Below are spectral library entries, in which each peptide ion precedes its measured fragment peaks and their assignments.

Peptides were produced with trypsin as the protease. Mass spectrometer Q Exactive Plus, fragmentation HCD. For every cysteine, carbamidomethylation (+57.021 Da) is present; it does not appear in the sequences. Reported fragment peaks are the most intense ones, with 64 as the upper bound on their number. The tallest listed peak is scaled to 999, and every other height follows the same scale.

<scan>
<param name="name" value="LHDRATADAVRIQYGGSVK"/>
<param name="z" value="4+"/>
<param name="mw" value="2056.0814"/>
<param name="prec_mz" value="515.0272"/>
<peaks>
  <pt mz="143.118" int="133"/>
  <pt mz="147.113" int="999" ann="y1"/>
  <pt mz="156.076" int="124"/>
  <pt mz="157.133" int="151"/>
  <pt mz="166.061" int="302"/>
  <pt mz="167.081" int="124"/>
  <pt mz="171.149" int="206"/>
  <pt mz="173.128" int="190"/>
  <pt mz="175.119" int="376"/>
  <pt mz="178.134" int="132"/>
  <pt mz="185.165" int="349"/>
  <pt mz="201.123" int="226"/>
  <pt mz="212.103" int="436"/>
  <pt mz="213.159" int="217"/>
  <pt mz="223.155" int="175" ann="a2"/>
  <pt mz="234.123" int="262"/>
  <pt mz="246.181" int="138" ann="y2"/>
  <pt mz="251.150" int="439" ann="b2"/>
  <pt mz="258.144" int="174"/>
  <pt mz="329.126" int="136"/>
  <pt mz="359.203" int="323"/>
  <pt mz="384.174" int="311"/>
  <pt mz="389.240" int="124"/>
  <pt mz="430.282" int="161"/>
  <pt mz="479.257" int="130"/>
  <pt mz="486.755" int="783" ann="y18^4+"/>
  <pt mz="487.006" int="801" ann="y18^4+ isotope"/>
  <pt mz="487.309" int="682"/>
  <pt mz="506.260" int="308"/>
  <pt mz="506.754" int="239"/>
  <pt mz="537.940" int="160"/>
  <pt mz="564.643" int="145" ann="y16^3+"/>
  <pt mz="566.947" int="152"/>
  <pt mz="575.303" int="287" ann="b5-H2O"/>
  <pt mz="588.321" int="179"/>
  <pt mz="589.337" int="524" ann="y11^2+"/>
  <pt mz="602.985" int="764" ann="y17^3+"/>
  <pt mz="610.319" int="148" ann="y6"/>
  <pt mz="630.276" int="234"/>
  <pt mz="646.852" int="136" ann="y12^2+"/>
  <pt mz="648.672" int="317" ann="y18^3+"/>
  <pt mz="665.343" int="177"/>
  <pt mz="701.363" int="163"/>
  <pt mz="704.344" int="266"/>
  <pt mz="724.384" int="131" ann="b13^2+"/>
  <pt mz="737.870" int="124"/>
  <pt mz="738.372" int="174" ann="y7"/>
  <pt mz="767.348" int="189"/>
  <pt mz="772.380" int="159"/>
  <pt mz="781.389" int="267"/>
  <pt mz="806.403" int="164"/>
  <pt mz="815.367" int="164"/>
  <pt mz="816.925" int="135"/>
  <pt mz="817.425" int="640"/>
  <pt mz="829.431" int="156"/>
  <pt mz="831.428" int="137"/>
  <pt mz="840.499" int="190"/>
  <pt mz="840.911" int="236"/>
  <pt mz="841.400" int="228"/>
  <pt mz="849.917" int="202"/>
  <pt mz="863.448" int="137"/>
  <pt mz="897.454" int="133" ann="b17-H2O^2+"/>
  <pt mz="914.462" int="140"/>
  <pt mz="931.471" int="479"/>
</peaks>
</scan>
Estimated confidence: confident, 99%

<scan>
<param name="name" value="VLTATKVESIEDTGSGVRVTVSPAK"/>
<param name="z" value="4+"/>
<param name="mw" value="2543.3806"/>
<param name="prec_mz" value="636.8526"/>
<peaks>
  <pt mz="175.118" int="141"/>
  <pt mz="185.128" int="267"/>
  <pt mz="185.164" int="999" ann="a2"/>
  <pt mz="186.123" int="177"/>
  <pt mz="187.143" int="207"/>
  <pt mz="197.127" int="142"/>
  <pt mz="199.180" int="137"/>
  <pt mz="200.138" int="117" ann="y2-H2O"/>
  <pt mz="201.123" int="320" ann="y2-NH3"/>
  <pt mz="209.103" int="142"/>
  <pt mz="213.159" int="416" ann="b2"/>
  <pt mz="215.138" int="257"/>
  <pt mz="217.081" int="113"/>
  <pt mz="218.150" int="126" ann="y2"/>
  <pt mz="229.117" int="110"/>
  <pt mz="230.149" int="134"/>
  <pt mz="242.149" int="131" ann="y5-H2O^2+"/>
  <pt mz="243.133" int="125"/>
  <pt mz="244.165" int="174"/>
  <pt mz="260.195" int="118"/>
  <pt mz="315.201" int="267" ann="y3"/>
  <pt mz="325.149" int="144"/>
  <pt mz="369.176" int="141"/>
  <pt mz="402.235" int="144" ann="y4"/>
  <pt mz="509.271" int="187"/>
  <pt mz="519.278" int="178"/>
  <pt mz="579.334" int="134" ann="y12^2+"/>
  <pt mz="618.332" int="117"/>
  <pt mz="619.331" int="131"/>
  <pt mz="627.831" int="111"/>
  <pt mz="628.325" int="200"/>
  <pt mz="629.858" int="448" ann="y13^2+"/>
  <pt mz="634.305" int="348"/>
  <pt mz="661.328" int="227"/>
  <pt mz="687.368" int="406" ann="y14^2+"/>
  <pt mz="705.384" int="363"/>
  <pt mz="740.374" int="133"/>
  <pt mz="747.391" int="241"/>
  <pt mz="751.890" int="354" ann="y15^2+"/>
  <pt mz="755.307" int="152"/>
  <pt mz="772.415" int="150"/>
  <pt mz="774.414" int="316"/>
  <pt mz="778.079" int="281" ann="y23^3+"/>
  <pt mz="800.403" int="144"/>
  <pt mz="808.433" int="113" ann="y16^2+"/>
  <pt mz="818.425" int="300"/>
  <pt mz="847.903" int="210"/>
  <pt mz="851.947" int="191" ann="y17^2+"/>
  <pt mz="868.417" int="123"/>
  <pt mz="882.967" int="193"/>
  <pt mz="907.463" int="134" ann="y18-H2O^2+"/>
  <pt mz="916.479" int="222" ann="y18^2+"/>
  <pt mz="916.965" int="173"/>
  <pt mz="931.493" int="118"/>
  <pt mz="932.516" int="170"/>
  <pt mz="966.000" int="178" ann="y19^2+"/>
  <pt mz="966.503" int="236" ann="y19^2+ isotope"/>
  <pt mz="969.455" int="137"/>
  <pt mz="970.514" int="130"/>
  <pt mz="974.524" int="183"/>
  <pt mz="975.510" int="113"/>
  <pt mz="988.525" int="208"/>
  <pt mz="1061.558" int="269"/>
  <pt mz="1089.549" int="319"/>
</peaks>
</scan>
Estimated confidence: confident, 99%